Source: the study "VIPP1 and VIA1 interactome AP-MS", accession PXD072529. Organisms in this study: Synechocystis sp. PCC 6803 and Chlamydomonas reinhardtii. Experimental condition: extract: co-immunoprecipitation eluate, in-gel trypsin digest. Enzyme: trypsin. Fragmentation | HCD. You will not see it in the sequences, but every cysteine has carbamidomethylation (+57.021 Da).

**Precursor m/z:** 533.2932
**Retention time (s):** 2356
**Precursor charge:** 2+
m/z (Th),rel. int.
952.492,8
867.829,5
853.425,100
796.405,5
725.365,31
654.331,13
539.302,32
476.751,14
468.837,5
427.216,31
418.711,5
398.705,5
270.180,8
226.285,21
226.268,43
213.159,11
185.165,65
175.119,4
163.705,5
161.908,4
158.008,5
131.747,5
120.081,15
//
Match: LVGAADHNLR (99%)
Mods: none | Molecular formula: C45H76N16O14 | Explained intensity: 74% | Termini: one end was not made by the enzyme | Order taken from the database: H7-L9
Peak labels: 853.425 y8, 185.165 a2, 539.302 y4, 427.216 y8^2, 725.365 y6, 476.751 y9^2, 654.331 y5, 213.159 b2, 952.492 y9, 270.180 b3, 796.405 y7, 398.705 y7^2, 175.119 y1